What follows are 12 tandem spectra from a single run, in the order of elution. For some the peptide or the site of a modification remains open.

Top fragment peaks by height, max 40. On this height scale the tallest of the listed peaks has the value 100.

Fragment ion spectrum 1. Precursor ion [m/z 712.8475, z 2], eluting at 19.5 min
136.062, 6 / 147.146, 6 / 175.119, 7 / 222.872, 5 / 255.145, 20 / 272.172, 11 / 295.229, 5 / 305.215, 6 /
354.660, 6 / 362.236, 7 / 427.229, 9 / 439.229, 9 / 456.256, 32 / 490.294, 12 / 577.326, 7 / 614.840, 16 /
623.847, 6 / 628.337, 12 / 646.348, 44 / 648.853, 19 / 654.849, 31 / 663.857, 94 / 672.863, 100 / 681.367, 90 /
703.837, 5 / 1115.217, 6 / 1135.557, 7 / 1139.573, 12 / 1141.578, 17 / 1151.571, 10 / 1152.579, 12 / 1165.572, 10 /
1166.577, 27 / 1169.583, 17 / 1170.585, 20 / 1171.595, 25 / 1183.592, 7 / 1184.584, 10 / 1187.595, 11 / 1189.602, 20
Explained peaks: 175.119 (y1 +R) | 272.172 (y2 +P) | 456.256 (y4 +PS) | 681.367 (y6 +PQ) | 362.236 (b1 +[TMTpro]-G) | 490.294 (b2 +Q) | 577.326 (b3 +S) | 255.145 (y2-NH3) | 439.229 (y4-NH3) | 646.348 (b4-H3PO4) | 663.857 (parent-H3PO4²⁺) | 703.837 (parent-H2O²⁺) | 305.215 (intact tag)
Peptide call: [TMTpro]-GQSS[Phospho]PQPSPR (very high, 99%)
Chemical formula: C50[13C]7H95N16[15N]2O22P
Taxon: Homo sapiens
Observed mass: 1423.680 Da
Peptide ends: one end was not made by the enzyme

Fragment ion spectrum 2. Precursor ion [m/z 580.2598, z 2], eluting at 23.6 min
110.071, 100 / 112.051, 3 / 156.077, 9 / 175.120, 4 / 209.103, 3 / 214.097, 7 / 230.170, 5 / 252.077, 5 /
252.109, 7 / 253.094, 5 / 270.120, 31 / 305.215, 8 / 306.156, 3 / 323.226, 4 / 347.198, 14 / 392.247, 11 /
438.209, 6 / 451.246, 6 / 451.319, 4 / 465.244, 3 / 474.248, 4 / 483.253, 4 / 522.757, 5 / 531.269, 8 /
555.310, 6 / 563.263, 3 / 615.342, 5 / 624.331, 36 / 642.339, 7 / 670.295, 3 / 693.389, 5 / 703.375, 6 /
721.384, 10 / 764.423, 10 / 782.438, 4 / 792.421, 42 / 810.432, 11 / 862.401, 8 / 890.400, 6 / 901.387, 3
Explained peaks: 270.120 (y2 +HN) | 438.209 (y4 +PA) | 392.247 (b1 +[TMTpro]-S) | 555.310 (b2 +Y) | 890.400 (b5 +S[Phospho]PA) | 252.109 (y2-H2O) | 253.094 (y2-NH3) | 670.295 (y6-H3PO4) | 624.331 (b3-H3PO4) | 721.384 (b4-H3PO4) | 792.421 (b5-H3PO4) | 465.244 (b6-H3PO4²⁺) | 862.401 (a5) | 531.269 (parent-H3PO4²⁺) | 209.103 (int(AH)) | 306.156 (int(PAH)) | 110.071 (Imm-H) | 305.215 (intact tag)
Peptide call: [TMTpro]-SYS[Phospho]PAHN (very high, 99%)
Chemical formula: C41[13C]7H72N11[15N]2O18P
Taxon: Homo sapiens
Observed mass: 1158.505 Da
Peptide ends: one end was not made by the enzyme

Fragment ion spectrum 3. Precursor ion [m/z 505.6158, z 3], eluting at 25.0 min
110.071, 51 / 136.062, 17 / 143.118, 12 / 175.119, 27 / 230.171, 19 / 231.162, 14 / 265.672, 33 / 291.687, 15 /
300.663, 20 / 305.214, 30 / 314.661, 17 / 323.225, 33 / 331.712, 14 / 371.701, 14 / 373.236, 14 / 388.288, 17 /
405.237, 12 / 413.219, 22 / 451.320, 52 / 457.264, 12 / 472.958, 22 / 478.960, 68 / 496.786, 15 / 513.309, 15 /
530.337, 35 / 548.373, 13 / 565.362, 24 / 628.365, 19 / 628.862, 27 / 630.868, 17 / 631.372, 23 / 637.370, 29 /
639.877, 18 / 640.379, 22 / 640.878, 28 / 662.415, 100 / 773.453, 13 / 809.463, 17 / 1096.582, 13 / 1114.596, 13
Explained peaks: 451.320 (y1 +K[TMTpro]) | 565.362 (y2 +N) | 662.415 (y3 +P) | 331.712 (y3²⁺) | 231.162 (b1²⁺ +[TMTpro]-R) | 314.661 (b2²⁺ +S[Phospho]) | 773.453 (y4-NH3) | 530.337 (b2-H3PO4) | 265.672 (b2-H3PO4²⁺) | 472.958 (parent-H3PO4³⁺) | 305.214 (intact tag)
Peptide call: [TMTpro]-RS[Phospho]PQPNK[TMTpro] (very high, 99%)
Chemical formula: C50[13C]14H110N15[15N]4O20P
Taxon: Homo sapiens
Observed mass: 1513.826 Da
Peptide ends: one end was not made by the enzyme

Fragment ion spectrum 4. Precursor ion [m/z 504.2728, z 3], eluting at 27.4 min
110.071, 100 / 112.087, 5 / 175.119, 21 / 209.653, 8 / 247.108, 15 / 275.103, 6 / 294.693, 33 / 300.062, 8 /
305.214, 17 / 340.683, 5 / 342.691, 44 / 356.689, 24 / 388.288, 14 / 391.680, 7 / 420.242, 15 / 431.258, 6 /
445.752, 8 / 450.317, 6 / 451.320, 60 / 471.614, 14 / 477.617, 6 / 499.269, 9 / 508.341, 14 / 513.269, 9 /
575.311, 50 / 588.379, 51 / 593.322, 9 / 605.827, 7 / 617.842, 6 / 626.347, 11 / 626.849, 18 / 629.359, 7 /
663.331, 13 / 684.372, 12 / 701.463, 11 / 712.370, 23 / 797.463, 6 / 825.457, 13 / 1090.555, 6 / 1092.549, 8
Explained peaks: 451.320 (y1 +K[TMTpro]) | 588.379 (y2 +H) | 294.693 (y2²⁺) | 701.463 (y3 +L) | 431.258 (b2-H3PO4) | 575.311 (b4-H3PO4) | 712.370 (b5-H3PO4) | 356.689 (b5-H3PO4²⁺) | 825.457 (b6-H3PO4) | 471.614 (parent-H3PO4³⁺) | 110.071 (Imm-H) | 305.214 (intact tag)
Peptide call: [TMTpro]-GS[Phospho]SGHLHK[TMTpro] (moderate, 70%); or [TMTpro]-GSS[Phospho]GHLHK[TMTpro] (very low, 30%)
Taxon: Homo sapiens
Observed mass: 1509.797 Da

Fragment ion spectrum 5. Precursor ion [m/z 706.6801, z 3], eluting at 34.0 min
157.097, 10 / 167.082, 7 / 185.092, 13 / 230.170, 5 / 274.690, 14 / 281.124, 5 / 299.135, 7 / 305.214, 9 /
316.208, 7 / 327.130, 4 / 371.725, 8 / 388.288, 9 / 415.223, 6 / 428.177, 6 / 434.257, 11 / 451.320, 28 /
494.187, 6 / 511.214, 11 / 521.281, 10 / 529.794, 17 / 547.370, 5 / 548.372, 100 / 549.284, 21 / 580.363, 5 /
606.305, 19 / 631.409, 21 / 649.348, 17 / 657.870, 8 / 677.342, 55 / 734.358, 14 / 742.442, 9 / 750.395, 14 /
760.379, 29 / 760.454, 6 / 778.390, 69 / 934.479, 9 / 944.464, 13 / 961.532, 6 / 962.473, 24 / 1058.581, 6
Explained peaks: 451.320 (y1 +K[TMTpro]) | 548.372 (y2 +P) | 274.690 (y2²⁺) | 434.257 (b1 +[TMTpro]-E) | 549.284 (b2 +D) | 606.305 (b3 +G) | 677.342 (b4 +A) | 778.390 (b5 +T) | 962.473 (b7 +PS) | 631.409 (y3-H3PO4) | 316.208 (y3-H3PO4²⁺) | 760.454 (y4-H3PO4) | 961.532 (y6-H3PO4) | 1058.581 (y7-H3PO4) | 529.794 (y7-H3PO4²⁺) | 760.379 (b5-H2O) | 944.464 (b7-H2O) | 649.348 (a4) | 750.395 (a5) | 934.479 (a7) | 157.097 (int(PS-CO)) | 167.082 (int(PS-H2O)) | 185.092 (int(PS)) | 281.124 (int(PSN-H2O)) | 299.135 (int(PSN)) | 428.177 (int(PSNE)) | 305.214 (intact tag)
Peptide call: [TMTpro]-EDGATPSPSNET[Phospho]PK[TMTpro] (very high, 99%)
Chemical formula: C74[13C]14H143N18[15N]4O35P
Taxon: Homo sapiens
Observed mass: 2117.018 Da
Peptide ends: one end was not made by the enzyme

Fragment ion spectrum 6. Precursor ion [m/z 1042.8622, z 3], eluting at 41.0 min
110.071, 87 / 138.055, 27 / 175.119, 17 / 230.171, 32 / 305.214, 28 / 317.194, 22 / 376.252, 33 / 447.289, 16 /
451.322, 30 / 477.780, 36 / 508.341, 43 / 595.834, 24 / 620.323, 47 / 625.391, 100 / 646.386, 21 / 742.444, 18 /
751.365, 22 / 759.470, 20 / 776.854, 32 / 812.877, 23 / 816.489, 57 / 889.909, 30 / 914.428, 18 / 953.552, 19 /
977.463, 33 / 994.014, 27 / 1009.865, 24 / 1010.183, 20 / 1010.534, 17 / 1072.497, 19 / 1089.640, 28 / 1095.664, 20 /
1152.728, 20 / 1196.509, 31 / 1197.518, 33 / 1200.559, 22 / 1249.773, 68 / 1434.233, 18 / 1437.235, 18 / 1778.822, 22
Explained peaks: 451.322 (y1 +K[TMTpro]) | 508.341 (y2 +G) | 1152.728 (y5 +PK[TMTpro]D) | 1249.773 (y6 +P) | 625.391 (y6²⁺) | 376.252 (b1 +[TMTpro]-A) | 620.323 (b3 +ED) | 751.365 (b4 +M) | 914.428 (b5 +Y) | 1072.497 (b7 +SA) | 1200.559 (b8 +Q) | 776.854 (b11²⁺ +SHQ) | 742.444 (int(PPK[TMTpro]D)) | 110.071 (Imm-H) | 305.214 (intact tag)
Peptide call: [TMTpro]-AEDMYSAQSHQAAT[Phospho]PPK[TMTpro]DGK[TMTpro] at M+2 (high, 95%)
Chemical formula: C113[13C]21H214N29[15N]6O45PS
Taxon: Homo sapiens
Observed mass: 3125.565 Da (M+2 peak)

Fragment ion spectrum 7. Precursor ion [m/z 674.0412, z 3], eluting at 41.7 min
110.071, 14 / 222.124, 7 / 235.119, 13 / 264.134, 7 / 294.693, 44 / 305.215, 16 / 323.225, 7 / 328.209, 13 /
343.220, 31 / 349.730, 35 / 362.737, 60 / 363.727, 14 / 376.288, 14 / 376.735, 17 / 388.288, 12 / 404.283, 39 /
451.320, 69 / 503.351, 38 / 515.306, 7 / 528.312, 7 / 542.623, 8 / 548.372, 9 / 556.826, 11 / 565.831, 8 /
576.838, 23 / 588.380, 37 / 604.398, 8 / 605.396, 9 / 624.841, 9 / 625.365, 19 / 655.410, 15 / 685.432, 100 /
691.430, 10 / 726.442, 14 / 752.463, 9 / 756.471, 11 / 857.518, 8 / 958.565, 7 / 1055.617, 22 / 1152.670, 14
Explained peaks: 451.320 (y1 +K[TMTpro]) | 588.380 (y2 +H) | 294.693 (y2²⁺) | 685.432 (y3 +P) | 343.220 (y3²⁺) | 756.471 (y4 +A) | 857.518 (y5 +T) | 958.565 (y6 +T) | 1055.617 (y7 +P) | 528.312 (y7²⁺) | 1152.670 (y8 +P) | 576.838 (y8²⁺) | 625.365 (y9²⁺ +P) | 404.283 (b1 +[TMTpro]-V) | 503.351 (b2 +V) | 604.398 (b3 +T) | 376.288 (a1) | 235.119 (int(PH)) | 110.071 (Imm-H) | 305.215 (intact tag)
Peptide call: [TMTpro]-VVTS[Phospho]PPPTTAPHK[TMTpro] (very high, 99%)
Chemical formula: C76[13C]14H149N18[15N]4O27P
Taxon: Homo sapiens
Observed mass: 2019.102 Da
Peptide ends: one end was not made by the enzyme

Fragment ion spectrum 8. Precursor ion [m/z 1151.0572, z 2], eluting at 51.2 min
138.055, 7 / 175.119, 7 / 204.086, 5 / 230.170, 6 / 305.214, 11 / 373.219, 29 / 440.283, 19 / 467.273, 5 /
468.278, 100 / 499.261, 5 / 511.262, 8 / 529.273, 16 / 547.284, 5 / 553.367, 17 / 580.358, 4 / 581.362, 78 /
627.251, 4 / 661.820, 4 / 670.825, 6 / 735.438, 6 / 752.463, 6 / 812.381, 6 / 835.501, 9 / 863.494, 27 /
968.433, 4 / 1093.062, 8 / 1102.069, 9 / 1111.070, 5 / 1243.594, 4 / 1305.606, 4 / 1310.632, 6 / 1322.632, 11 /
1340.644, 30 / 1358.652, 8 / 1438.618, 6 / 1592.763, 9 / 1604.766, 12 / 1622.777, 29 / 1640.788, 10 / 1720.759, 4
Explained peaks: 175.119 (y1 +R) | 373.219 (y3 +PT) | 627.251 (y5 +SS[Phospho]) | 1438.618 (y13) | 1720.759 (y16 +PGQ) | 468.278 (b1 +[TMTpro]-Y) | 581.362 (b2 +I) | 735.438 (b4 +PG) | 863.494 (b5 +Q) | 529.273 (y5-H3PO4) | 1243.594 (y12-H3PO4) | 1340.644 (y13-H3PO4) | 670.825 (y13-H3PO4²⁺) | 1622.777 (y16-H3PO4) | 440.283 (a1) | 553.367 (a2) | 835.501 (a5) | 1102.069 (parent-H3PO4²⁺) | 305.214 (intact tag)
Peptide call: [TMTpro]-YIPGQPPLSQSSDSS[Phospho]PTR (moderate, 75%); or [TMTpro]-YIPGQPPLSQSSDS[Phospho]SPTR (very low, 10%)
Taxon: Homo sapiens
Observed mass: 2300.100 Da

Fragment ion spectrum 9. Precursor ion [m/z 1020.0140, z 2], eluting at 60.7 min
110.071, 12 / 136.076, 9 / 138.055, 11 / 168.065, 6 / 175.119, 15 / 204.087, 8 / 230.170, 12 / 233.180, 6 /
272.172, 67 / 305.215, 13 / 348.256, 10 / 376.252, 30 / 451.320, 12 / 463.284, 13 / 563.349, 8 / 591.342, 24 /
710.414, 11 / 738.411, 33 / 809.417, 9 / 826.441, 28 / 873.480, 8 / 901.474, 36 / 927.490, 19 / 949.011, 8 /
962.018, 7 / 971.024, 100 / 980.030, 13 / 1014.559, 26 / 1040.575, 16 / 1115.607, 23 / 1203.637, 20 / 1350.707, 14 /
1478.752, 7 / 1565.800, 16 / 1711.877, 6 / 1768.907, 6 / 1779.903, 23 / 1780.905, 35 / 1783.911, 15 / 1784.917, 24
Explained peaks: 175.119 (y1 +R) | 272.172 (y2 +P) | 376.252 (b1 +[TMTpro]-A) | 463.284 (b2 +S) | 591.342 (b3 +Q) | 738.411 (b4 +F) | 901.474 (b5 +Y) | 1014.559 (b6 +I) | 1115.607 (b7 +T) | 826.441 (y8-H3PO4) | 927.490 (y9-H3PO4) | 1040.575 (y10-H3PO4) | 1203.637 (y11-H3PO4) | 1350.707 (y12-H3PO4) | 1478.752 (y13-H3PO4) | 1565.800 (y14-H3PO4) | 348.256 (a1) | 563.349 (a3) | 710.414 (a4) | 873.480 (a5) | 971.024 (parent-H3PO4²⁺) | 136.076 (Imm-Y) | 305.215 (intact tag)
Peptide call: [TMTpro]-ASQFYITPSTSLS[Phospho]PR (moderate, 80%); or [TMTpro]-ASQFYITPSTS[Phospho]LSPR (very low, 5%); or [TMTpro]-ASQFYITPS[Phospho]TSLSPR (very low, 5%)
Taxon: Homo sapiens
Observed mass: 2038.013 Da

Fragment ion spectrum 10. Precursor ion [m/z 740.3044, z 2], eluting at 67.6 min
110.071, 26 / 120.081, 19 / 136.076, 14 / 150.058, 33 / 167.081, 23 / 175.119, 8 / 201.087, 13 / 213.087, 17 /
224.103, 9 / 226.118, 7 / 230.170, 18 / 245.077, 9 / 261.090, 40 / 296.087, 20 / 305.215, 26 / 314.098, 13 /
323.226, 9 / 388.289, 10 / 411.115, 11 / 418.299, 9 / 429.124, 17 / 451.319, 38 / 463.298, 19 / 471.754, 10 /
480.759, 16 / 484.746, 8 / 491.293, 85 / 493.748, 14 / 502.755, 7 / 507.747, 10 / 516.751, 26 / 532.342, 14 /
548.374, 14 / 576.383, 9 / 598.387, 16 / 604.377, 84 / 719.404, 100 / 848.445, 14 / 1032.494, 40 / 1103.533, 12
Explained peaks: 150.058 (y1 +M) | 491.293 (b1 +[TMTpro]-W) | 604.377 (b2 +L) | 719.404 (b3 +D) | 848.445 (b4 +E) | 261.090 (y2-H2O) | 1032.494 (b6-H3PO4) | 1103.533 (b7-H3PO4) | 463.298 (a1) | 576.383 (a2) | 201.087 (int(AE)) | 245.077 (int(DE)) | 305.215 (intact tag)
Peptide call: [TMTpro]-WLDES[Phospho]DAEM (very high, 99%)
Chemical formula: C54[13C]7H92N11[15N]2O25PS
Taxon: Homo sapiens
Observed mass: 1478.594 Da
Peptide ends: one end was not made by the enzyme

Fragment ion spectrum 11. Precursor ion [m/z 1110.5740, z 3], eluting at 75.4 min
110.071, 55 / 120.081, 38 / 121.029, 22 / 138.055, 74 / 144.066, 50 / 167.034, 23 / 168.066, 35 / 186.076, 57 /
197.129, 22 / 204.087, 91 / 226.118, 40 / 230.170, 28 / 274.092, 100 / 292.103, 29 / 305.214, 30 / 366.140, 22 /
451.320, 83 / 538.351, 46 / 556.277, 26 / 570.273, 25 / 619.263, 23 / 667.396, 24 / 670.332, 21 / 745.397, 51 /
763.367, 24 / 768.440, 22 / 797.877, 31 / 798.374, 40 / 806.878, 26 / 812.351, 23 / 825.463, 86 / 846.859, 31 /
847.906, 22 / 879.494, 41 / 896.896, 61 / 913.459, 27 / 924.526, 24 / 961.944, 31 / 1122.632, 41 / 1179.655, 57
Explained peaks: 451.320 (y1 +K[TMTpro]) | 538.351 (y2 +S) | 667.396 (y3 +E) | 768.440 (y4 +T) | 825.463 (y5 +G) | 924.526 (y6 +V) | 1122.632 (y8 +PT) | 1179.655 (y9 +G) | 619.263 (b8²⁺) | 812.351 (b12²⁺) | 961.944 (b15²⁺ +SVI) | 745.397 (b5-H3PO4) | 570.273 (b8-H3PO4²⁺) | 670.332 (b10-H3PO4²⁺) | 763.367 (b12-H3PO4²⁺) | 806.878 (b13-H3PO4²⁺) | 846.859 (b13-H2O²⁺) | 110.071 (Imm-H) | 305.214 (intact tag)
Peptide call: [TMTpro]-AGWGS[Phospho]PC[Carbamidomethyl]HLSGESVILLGPTVGTESK[TMTpro] at M+2 (very high, 99%)
Chemical formula: C131[13C]14H234N33[15N]4O47PS
Taxon: Homo sapiens
Observed mass: 3328.700 Da (M+2 peak)

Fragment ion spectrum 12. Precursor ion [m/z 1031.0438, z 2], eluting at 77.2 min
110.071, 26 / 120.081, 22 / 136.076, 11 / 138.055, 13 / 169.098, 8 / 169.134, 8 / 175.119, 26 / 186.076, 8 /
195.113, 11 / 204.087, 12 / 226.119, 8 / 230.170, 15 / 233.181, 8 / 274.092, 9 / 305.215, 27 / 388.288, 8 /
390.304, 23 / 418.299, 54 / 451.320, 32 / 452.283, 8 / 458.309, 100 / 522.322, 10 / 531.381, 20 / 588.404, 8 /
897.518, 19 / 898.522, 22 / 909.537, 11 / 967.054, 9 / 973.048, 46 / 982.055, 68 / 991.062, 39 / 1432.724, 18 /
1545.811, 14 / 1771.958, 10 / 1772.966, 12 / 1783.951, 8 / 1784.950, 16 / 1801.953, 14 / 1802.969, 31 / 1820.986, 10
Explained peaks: 175.119 (y1 +R) | 458.309 (y4 +GII) | 897.518 (y9) | 418.299 (b1 +[TMTpro]-L) | 531.381 (b2 +L) | 588.404 (b3 +G) | 909.537 (b6 +SSF) | 390.304 (a1) | 120.081 (Imm-F) | 305.215 (intact tag) | 898.522 (y9 isotope)
Peptide call: [TMTpro]-LLGSSFSS[Phospho]GPVADGIIR at M+1 (low, 50%); or [TMTpro]-LLGSSFS[Phospho]SGPVADGIIR at M+1 (very low, 30%)
Observed mass: 2060.073 Da (M+1 peak)

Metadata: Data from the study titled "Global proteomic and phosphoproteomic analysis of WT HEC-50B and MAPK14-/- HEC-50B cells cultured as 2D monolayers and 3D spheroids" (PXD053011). The sample under study is from Homo sapiens. Conditions of this sample: strain: HEC-50B; material: cells; time: 12 days culture; extract: phosphopeptides (Fe-NTA enrichment); mixed conditions: wild type and MAPK14 knockout, 2D monolayer and 3D spheroid; fraction: 4. Digested with trypsin. MS/MS on Orbitrap Exploris 480, fragmentation by HCD.